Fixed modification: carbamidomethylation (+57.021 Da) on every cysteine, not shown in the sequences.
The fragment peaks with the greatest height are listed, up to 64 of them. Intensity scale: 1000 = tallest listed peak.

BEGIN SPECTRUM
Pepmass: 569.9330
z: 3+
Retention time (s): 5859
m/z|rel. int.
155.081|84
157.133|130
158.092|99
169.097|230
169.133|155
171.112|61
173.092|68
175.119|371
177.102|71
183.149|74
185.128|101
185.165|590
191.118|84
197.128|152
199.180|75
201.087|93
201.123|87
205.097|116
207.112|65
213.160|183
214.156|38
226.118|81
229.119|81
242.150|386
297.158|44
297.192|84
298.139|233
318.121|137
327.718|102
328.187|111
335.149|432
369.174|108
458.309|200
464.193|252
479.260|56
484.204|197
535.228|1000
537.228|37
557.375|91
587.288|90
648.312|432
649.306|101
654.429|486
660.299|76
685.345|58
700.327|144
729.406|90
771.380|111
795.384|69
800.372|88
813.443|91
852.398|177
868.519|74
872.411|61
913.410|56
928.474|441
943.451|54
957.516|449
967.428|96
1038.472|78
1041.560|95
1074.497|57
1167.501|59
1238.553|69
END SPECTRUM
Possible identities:
#1 AGIMPAEADGFIAECR	secure
Monoisotopic mass: 1706.7756 Da
Intensity explained: 42%
Bond coverage: 12 of 15
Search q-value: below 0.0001
Protein match: Pyridoxal phosphate homeostasis protein (SPO3429, Q5LMY3)
Organism: Ruegeria pomeroyi
Order not shown by the fragments: A1-I3, M4-P5
Peak labels: y1-NH3 158.09 | y1 175.12 | a3 214.16 | b3 242.15 | internal PAE 298.14 | y2-NH3 318.12 | y2 335.15 | internal PAEA 369.17 | y3 464.19 | internal PAEAD 484.20 | y4 535.23 | y5 648.31 | y6 795.38 | y7 852.40 | b10 913.41 | y8 967.43 | y9 1038.47 | y10 1167.50 | y11 1238.55
Probable co-eluting peptide: LYRPQALDVPVLVAR (3+), giving y4 458.31 | y5 557.38 | y6 654.43 | b6 729.41 | y8 868.52 | b8 957.52

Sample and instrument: Species in the dataset: Alteromonas macleodii and Ruegeria pomeroyi DSS-3. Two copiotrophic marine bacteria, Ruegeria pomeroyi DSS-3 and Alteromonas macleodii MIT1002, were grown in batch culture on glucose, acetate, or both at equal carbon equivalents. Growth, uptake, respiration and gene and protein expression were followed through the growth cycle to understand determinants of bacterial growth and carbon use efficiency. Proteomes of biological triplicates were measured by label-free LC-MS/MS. Enzyme used for proteolysis: trypsin. Recorded on Orbitrap Fusion.